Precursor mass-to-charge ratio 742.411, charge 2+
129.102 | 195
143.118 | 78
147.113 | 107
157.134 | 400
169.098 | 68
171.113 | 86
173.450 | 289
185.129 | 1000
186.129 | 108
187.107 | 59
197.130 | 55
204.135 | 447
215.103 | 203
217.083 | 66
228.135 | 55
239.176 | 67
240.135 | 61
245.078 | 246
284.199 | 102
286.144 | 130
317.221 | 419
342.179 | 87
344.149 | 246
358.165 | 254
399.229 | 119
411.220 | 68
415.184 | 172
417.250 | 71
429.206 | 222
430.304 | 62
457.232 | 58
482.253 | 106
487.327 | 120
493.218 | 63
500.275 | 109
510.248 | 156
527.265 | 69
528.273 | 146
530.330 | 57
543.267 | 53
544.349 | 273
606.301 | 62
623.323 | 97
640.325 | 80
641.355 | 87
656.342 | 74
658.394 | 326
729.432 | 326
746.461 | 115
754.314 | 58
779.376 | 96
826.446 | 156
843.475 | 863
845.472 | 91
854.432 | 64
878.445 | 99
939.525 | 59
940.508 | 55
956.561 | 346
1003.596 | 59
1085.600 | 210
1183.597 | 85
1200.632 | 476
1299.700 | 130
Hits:
* LAVDEINANGGILGK - 99%
Elemental formula: C64H110N18O22
Theoretical neutral mass: 1482.8042 Da
Explained intensity: 77%
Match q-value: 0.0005
Organism: Fusobacterium nucleatum
Stretches of unproven order: L1-A2
Ions assigned:
129.102  y1-H2O
143.118  internal AV-CO
147.113  y1
157.134  a2
171.113  internal AV
185.129  b2
187.107  y2-NH3
204.135  y2
215.103  internal VD
217.083  internal DE-CO
228.135  internal IN
245.078  internal DE
284.199  b3
286.144  internal AVD
317.221  y3
342.179  internal NGGI
344.149  internal VDE
358.165  internal DEI
399.229  b4
415.184  internal AVDE
430.304  y4
457.232  internal VDEI
487.327  y5
500.275  a5
528.273  b5
544.349  y6
641.355  b6
658.394  y7
729.432  y8
826.446  b8
843.475  y9
939.525  y10-NH3
956.561  y10
1085.600  y11
1183.597  y12-NH3
1200.632  y12
1299.700  y13

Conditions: Sample species: Fusobacterium nucleatum subsp. nucleatum ATCC 23726. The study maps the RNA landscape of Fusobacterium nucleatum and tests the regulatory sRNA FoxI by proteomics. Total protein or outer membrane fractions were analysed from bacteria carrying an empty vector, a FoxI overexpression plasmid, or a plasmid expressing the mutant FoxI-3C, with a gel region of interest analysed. The sample: strain: ATCC 23726. Digestion of the proteins employed trypsin. The instrument in this experiment was Orbitrap Fusion; ions were fragmented by HCD.